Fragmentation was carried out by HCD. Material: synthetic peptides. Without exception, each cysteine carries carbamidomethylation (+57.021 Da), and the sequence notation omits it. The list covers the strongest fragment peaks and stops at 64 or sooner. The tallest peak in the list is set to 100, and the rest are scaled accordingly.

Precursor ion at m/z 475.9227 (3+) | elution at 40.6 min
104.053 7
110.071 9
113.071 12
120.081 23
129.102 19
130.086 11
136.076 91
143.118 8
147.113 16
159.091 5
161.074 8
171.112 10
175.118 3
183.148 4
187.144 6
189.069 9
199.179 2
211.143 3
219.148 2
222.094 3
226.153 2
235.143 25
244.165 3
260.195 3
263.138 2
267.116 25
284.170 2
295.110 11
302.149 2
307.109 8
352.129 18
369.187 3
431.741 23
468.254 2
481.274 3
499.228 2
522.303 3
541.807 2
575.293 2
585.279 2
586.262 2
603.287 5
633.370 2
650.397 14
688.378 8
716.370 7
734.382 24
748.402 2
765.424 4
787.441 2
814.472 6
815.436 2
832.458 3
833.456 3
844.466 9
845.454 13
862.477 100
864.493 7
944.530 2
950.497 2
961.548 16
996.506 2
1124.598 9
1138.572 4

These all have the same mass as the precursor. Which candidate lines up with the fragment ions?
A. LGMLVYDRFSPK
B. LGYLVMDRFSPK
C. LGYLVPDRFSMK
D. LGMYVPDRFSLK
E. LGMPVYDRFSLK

Choice D, LGMYVPDRFSLK. How many b and y ions match? 5 for A, 3 for B, 2 for C, 11 for D and 7 for E.

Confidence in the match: almost certain, 99%
Peak annotations: y1 (147.113) | y2 (260.195) | y5 (650.397) | y6 (765.424) | y7 (862.477) | y7^2 (431.741) | y8 (961.548) | y8^2 (481.274) | y9 (1124.598) | b2 (171.112) | b3 (302.149) | y1-18 (129.102) | y1-17 (130.086) | y5-17 (633.370) | y6-17 (748.402) | y7-18 (844.466) | y7-17 (845.454) | a2 (143.118) | int GM-28 (161.074) | int GM (189.069) | int YV-28 (235.143) | int YV (263.138) | int MY-28 (267.116) | int MY (295.110) | int GMY (352.129) | int PDR (369.187) | int VPDR (468.254) | int PDRFS (603.287) | int PDRFSL (716.370) | immonium M (104.053) | immonium F (120.081) | immonium Y (136.076)